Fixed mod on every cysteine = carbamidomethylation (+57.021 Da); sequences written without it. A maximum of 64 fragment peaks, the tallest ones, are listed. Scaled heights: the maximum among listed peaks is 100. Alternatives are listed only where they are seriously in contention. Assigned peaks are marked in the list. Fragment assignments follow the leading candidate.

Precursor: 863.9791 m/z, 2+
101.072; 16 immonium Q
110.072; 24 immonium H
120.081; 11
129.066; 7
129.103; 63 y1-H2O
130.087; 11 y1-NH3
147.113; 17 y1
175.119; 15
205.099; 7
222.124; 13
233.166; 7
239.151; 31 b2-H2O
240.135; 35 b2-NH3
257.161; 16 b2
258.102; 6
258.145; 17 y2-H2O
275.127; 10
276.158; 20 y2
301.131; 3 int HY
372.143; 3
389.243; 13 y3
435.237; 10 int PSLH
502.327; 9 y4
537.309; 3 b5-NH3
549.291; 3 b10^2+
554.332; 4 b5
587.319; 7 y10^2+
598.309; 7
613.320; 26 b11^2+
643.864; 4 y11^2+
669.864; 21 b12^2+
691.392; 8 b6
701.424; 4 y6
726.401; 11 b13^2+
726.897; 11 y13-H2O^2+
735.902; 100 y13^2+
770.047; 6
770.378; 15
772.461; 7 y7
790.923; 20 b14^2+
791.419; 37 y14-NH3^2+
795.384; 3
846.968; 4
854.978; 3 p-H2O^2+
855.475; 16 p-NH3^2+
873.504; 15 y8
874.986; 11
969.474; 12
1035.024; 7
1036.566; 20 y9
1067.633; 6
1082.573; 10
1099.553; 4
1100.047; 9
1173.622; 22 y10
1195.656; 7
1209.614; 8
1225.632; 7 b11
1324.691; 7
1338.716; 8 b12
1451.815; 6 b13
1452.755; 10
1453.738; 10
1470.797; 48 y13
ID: KQPSLHYTAAQLLEK
Probability correct: 0.99
PTMs: none
Chemical formula: C78H127N21O23
Calculated mass: 1725.9414 Da
Precursor error: +1.3 ppm
Share of listed intensity explained: 76%
From protein: Ras GTPase-activating-like protein IQGAP3 (IQGAP3, Q86VI3)
Location: 1531-1545
Taxon: Homo sapiens
Observed mass: 1725.944 Da

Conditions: The sample originates from Homo sapiens. Sample details: material: cells; extract: HLA class I bound peptides (immunoprecipitation); fraction: SCX fraction 3. The experiment used HCD for fragmentation.